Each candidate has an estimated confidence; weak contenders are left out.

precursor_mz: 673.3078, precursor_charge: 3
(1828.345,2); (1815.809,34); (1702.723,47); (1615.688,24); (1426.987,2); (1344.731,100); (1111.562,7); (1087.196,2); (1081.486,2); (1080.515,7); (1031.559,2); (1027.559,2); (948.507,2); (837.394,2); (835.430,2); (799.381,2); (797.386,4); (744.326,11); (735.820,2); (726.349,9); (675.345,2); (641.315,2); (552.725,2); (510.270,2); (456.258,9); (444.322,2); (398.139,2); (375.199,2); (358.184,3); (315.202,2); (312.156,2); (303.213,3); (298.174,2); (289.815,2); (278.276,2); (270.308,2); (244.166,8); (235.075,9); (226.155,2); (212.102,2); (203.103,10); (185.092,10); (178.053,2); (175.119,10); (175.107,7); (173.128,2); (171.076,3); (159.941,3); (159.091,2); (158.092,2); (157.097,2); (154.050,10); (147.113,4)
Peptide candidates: none found
Measured neutral mass: 2016.902 Da

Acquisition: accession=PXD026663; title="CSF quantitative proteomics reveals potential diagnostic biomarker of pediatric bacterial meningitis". The analysed material came from Homo sapiens. Sample conditions: material: cerebrospinal fluid. Protease for the digest: trypsin. The experiment used Q Exactive as its mass spectrometer. Fragment peaks have been charge-reduced to 1+ wherever their charge could be determined.